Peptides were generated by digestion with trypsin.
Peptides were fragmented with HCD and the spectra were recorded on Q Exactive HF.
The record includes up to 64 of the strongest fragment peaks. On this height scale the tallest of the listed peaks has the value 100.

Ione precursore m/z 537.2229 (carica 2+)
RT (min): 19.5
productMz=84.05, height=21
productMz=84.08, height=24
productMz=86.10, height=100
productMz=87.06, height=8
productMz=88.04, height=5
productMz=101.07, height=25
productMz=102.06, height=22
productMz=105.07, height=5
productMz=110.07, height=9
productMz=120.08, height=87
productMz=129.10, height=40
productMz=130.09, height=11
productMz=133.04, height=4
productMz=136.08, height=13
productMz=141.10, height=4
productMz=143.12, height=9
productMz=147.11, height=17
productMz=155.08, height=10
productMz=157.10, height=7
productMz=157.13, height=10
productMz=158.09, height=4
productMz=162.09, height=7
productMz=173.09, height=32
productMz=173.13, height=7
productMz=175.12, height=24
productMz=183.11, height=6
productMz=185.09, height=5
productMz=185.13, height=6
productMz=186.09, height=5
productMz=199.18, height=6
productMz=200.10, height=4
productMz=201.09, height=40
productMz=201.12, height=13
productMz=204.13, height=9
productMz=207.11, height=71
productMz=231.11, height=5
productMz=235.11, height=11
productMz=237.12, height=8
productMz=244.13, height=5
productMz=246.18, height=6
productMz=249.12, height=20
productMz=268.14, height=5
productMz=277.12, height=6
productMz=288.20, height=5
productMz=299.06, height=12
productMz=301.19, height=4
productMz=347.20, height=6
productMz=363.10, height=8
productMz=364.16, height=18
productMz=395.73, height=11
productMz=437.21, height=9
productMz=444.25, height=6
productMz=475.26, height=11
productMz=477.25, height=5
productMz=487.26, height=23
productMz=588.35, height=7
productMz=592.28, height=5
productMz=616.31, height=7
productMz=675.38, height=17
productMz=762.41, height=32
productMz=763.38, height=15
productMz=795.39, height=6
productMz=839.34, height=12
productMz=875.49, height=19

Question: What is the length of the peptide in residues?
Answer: Length: 9 residues.

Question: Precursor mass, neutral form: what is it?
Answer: Mass (neutral) 1072.431 Da, computed as (m/z − 1.00728) × 2.

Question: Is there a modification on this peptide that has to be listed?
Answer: Yes, the peptide is modified: carbamidomethylation on C4 and carbamidomethylation on C7.

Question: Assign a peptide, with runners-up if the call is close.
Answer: SFSC[+57.0215]DIC[+57.0215]GK 0.99

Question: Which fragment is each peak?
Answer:
immonium K-NH3	84.08
immonium L/I	86.10
immonium D	88.04
immonium F	120.08
y1-H2O	129.10
y1-NH3	130.09
immonium C(cam)	133.04
y1	147.11
y2	204.13
a2	207.11
b2	235.11
internal SC[+57.0215]D	363.10
y3	364.16
y4	477.25
y5	592.28
y7	839.34

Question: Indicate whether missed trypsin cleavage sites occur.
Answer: Zero.